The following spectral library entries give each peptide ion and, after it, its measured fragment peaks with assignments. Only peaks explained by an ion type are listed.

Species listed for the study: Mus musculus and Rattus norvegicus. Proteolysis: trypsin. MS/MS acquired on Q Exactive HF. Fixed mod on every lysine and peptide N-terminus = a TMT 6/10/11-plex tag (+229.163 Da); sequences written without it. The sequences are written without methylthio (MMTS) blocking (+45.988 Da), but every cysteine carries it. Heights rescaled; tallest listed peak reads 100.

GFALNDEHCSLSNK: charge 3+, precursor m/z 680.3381
110.071	67	immonium H
120.080	10	immonium F
230.169	100	tag ion
249.096	9	int EH-H2O
259.195	3	a1
267.107	5	int EH
287.060	5	int HC
287.190	12	b1
376.273	23	y1
406.262	14	a2
434.257	26	b2
477.300	5	a3
490.315	9	y2
505.294	27	b3
532.262	4	y7^2
557.276	21	b8^2
577.348	28	y3
618.378	4	b4
631.774	10	b9^2
666.285	4	b10-H2O^2
674.330	3	prec-H2O^3
674.666	5	prec-NH3^3
690.432	12	y4
732.420	4	b5
777.462	27	y5
847.446	36	b6
926.458	29	y6
976.487	36	b7
P(correct): 0.99

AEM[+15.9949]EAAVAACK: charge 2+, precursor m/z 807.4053
230.169	25	tag ion
273.211	5	a1
301.205	8	b1
376.274	3	y1
402.253	5	a2
430.248	10	b2
513.284	3	b3-CH4SO
525.271	4	y2
596.305	5	y3
642.325	7	b4-CH4SO
667.344	5	y4
713.361	5	b5-CH4SO
766.409	4	y5
775.405	100	prec-CH4SO^2
784.400	6	b6-CH4SO
837.446	2	y6
883.468	3	b7-CH4SO
908.485	3	y7
947.460	2	b7
954.504	2	b8-CH4SO
1025.544	2	b9-CH4SO
1120.565	1	y9-CH4SO
1249.601	2	y10-CH4SO
P(correct): 0.99